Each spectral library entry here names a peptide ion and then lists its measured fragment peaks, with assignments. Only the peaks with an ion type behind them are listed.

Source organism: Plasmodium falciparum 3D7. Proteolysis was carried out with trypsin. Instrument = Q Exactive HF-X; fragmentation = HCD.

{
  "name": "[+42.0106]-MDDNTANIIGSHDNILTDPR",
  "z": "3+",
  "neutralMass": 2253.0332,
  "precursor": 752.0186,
  "data": [[1224.598,68,"y11"],[1167.570,11,"y10"],[1080.548,16,"y9"],[943.483,26,"y8"],[917.369,14,"b8"],[828.449,16,"y7"],[818.426,12,"y15²⁺"],[619.201,33,"b5"],[601.332,29,"y5"],[601.197,35,"b5-H2O"],[488.245,15,"y4"],[446.151,20,"internal DDNT"],[345.103,36,"internal DDN"],[289.086,28,"b2"],[272.172,999,"y2"],[255.146,28,"y2-NH3"],[231.061,23,"internal DD"],[228.135,25,"internal NI"],[186.087,19,"internal AN"],[175.119,75,"y1"],[174.059,123,"b1"],[171.113,13,"internal IG"]]
}
Posterior probability: 0.99